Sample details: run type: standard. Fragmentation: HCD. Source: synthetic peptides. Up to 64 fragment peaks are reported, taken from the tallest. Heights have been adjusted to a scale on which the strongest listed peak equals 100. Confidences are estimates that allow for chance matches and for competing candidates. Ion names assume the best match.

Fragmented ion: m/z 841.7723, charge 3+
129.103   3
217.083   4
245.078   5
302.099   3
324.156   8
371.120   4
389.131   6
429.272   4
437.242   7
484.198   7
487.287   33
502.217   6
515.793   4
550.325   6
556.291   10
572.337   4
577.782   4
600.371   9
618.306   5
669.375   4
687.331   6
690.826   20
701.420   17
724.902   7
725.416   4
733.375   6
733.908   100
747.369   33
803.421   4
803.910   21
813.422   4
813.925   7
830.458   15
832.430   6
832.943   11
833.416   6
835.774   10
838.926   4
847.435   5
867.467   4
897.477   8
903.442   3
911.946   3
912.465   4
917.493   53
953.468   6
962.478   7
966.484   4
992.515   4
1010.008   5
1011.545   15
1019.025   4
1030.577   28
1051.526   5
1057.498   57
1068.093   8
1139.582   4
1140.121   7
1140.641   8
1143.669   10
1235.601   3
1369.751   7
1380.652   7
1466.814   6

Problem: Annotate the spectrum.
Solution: 733.908 y14++, 1057.498 b10, 917.493 y9, 747.369 b14++, 487.287 y5, 1030.577 y10, 803.910 b15++, 690.826 b13++, 701.420 y7, 830.458 y8, 1011.545 y19++, 1143.669 y11, 835.774 prec-H2O+++, 600.371 y6, 324.156 int PPE, 897.477 b9, 1068.093 y20++, 724.902 y14-H2O++, 962.478 b18++, 1369.751 y13, 484.198 b5-H2O, 1140.121 y22++, 813.925 y15++, 1380.652 b13, 437.242 int PPEI, 953.468 b18-H2O++, 687.331 b7, 550.325 int PPEIL, 1466.814 y14, 389.131 b4, 502.217 b5, 245.078 b2, 1010.008 b19-H2O++, 847.435 b16++, 217.083 a2, 1139.582 b22++, 577.782 b11++, 1019.025 b19++, 371.120 b4-H2O, 572.337 y11++, 838.926 b16-NH3++, 515.793 y10++, 903.442 b17-NH3++, 302.099 b3, 129.103 y1-H2O, 911.946 b17++

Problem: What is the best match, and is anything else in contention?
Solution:
* DEGSLGKPLC[+57.0215]PPEILSETLPGSVK - 99%

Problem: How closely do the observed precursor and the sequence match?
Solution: Theory gives m/z 841.7719; the error is then +0.5 ppm.